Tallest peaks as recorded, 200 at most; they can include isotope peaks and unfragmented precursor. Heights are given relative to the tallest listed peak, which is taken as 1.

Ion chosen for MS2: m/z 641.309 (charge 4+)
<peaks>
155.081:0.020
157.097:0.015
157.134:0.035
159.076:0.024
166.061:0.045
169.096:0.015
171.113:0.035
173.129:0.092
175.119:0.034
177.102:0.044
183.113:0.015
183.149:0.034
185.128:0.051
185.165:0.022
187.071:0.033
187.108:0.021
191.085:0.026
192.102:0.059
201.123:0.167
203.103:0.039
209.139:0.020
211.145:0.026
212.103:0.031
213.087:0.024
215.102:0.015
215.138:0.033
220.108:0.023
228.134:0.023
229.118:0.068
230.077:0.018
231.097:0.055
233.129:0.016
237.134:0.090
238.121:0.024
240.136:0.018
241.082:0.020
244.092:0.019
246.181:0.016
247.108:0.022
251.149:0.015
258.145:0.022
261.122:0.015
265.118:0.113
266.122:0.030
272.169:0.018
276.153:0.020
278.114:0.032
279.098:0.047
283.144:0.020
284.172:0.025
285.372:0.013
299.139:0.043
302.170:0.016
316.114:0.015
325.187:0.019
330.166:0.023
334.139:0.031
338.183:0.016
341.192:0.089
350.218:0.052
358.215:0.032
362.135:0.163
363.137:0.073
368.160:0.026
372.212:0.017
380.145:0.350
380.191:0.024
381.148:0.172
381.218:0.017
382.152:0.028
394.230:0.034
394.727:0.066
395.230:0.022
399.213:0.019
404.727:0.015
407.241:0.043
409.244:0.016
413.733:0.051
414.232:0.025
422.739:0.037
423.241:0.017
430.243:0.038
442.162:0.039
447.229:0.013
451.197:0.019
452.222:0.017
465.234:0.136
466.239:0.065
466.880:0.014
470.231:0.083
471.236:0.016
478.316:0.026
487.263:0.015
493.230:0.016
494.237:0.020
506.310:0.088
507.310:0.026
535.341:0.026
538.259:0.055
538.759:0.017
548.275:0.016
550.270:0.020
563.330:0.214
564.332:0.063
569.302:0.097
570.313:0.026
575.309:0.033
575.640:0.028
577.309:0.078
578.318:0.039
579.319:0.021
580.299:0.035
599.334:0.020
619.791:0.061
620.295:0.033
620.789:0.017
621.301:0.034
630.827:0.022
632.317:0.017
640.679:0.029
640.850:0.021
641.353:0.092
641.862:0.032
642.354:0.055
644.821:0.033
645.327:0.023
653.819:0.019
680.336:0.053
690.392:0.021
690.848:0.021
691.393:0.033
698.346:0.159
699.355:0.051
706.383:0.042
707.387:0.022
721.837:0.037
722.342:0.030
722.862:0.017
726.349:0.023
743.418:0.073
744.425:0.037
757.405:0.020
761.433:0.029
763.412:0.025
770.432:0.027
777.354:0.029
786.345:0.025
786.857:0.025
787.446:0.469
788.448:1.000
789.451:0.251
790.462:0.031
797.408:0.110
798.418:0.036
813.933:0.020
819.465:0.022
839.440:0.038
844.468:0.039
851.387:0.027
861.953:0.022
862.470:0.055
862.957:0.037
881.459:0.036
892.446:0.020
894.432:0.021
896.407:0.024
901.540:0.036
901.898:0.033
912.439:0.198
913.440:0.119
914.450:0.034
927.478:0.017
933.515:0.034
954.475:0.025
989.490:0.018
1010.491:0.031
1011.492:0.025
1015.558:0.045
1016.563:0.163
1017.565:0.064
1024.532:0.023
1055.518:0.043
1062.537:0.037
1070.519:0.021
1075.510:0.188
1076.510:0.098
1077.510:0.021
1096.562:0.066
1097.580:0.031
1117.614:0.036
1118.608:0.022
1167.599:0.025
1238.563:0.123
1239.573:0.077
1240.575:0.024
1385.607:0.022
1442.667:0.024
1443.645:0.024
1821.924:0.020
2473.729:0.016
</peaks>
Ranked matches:
  VHLGVGPTTEEGFYYDVEVEGHK (0.99)
Formula: C116H168N28O38
Theoretical neutral mass: 2561.2074 Da
Explained intensity: 31%
Bonds covered: 18 of 22
Species: Aquifex aeolicus
Neutral mass: 2561.207 Da
Stretches of unproven order: V1-H2, P7-T8, G12-F13, H22-K23
Fragment ions:
m/z 284.172: y2+
m/z 341.192: y3+
m/z 470.231: y4+
m/z 569.302: y5+
m/z 698.346: y6+
m/z 797.408: y7+
m/z 399.213: y7++
m/z 912.439: y8+
m/z 1075.510: y9+
m/z 538.259: y9++
m/z 1238.563: y10+
m/z 619.791: y10++
m/z 1442.667: y12+
m/z 721.837: y12++
m/z 786.345: y13++
m/z 237.134: b2+
m/z 350.218: b3+
m/z 407.241: b4+
m/z 506.310: b5+
m/z 563.330: b6+
m/z 761.433: b8+
m/z 381.218: b8++
m/z 862.470: b9+
m/z 452.222: y4-H2O+
m/z 276.153: y5-H2O++
m/z 680.336: y6-H2O+
m/z 894.432: y8-H2O+
m/z 777.354: y13-H2O++
m/z 743.418: b8-H2O+
m/z 372.212: b8-H2O++
m/z 844.468: b9-H2O+
m/z 422.739: b9-H2O++
m/z 487.263: b10-H2O++
m/z 580.299: b12-H2O++
m/z 653.819: b13-H2O++
m/z 209.139: a2+
m/z 478.316: a5+
m/z 316.114: int. EEG
m/z 334.139: int. EGF
m/z 368.160: int. GFY
m/z 442.162: int. YYD
m/z 423.241: b9-H2O++ 13C
m/z 471.236: y4+ 13C
m/z 507.310: b5+ 13C
m/z 538.759: y9++ 13C
m/z 564.332: b6+ 13C
m/z 620.295: y10++ 13C
m/z 699.355: y6+ 13C
m/z 722.342: y12++ 13C
m/z 744.425: b8-H2O+ 13C
m/z 798.418: y7+ 13C
m/z 913.440: y8+ 13C
m/z 914.450: y8+ 13C2
m/z 1076.510: y9+ 13C
m/z 1077.510: y9+ 13C2
m/z 1239.573: y10+ 13C
m/z 1240.575: y10+ 13C2

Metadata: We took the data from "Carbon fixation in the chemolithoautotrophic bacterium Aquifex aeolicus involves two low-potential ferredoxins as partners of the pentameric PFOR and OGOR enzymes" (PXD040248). The sample was sourced from Aquifex aeolicus. Experimental condition: strain: VF5; material: cells; medium: SME mineral medium with thiosulfate under H2/CO2; time: late exponential phase; extract: total protein extract (5% SDS), S-Trap digestion. The digesting enzyme was trypsin. How were the spectra acquired? On Q Exactive, using HCD.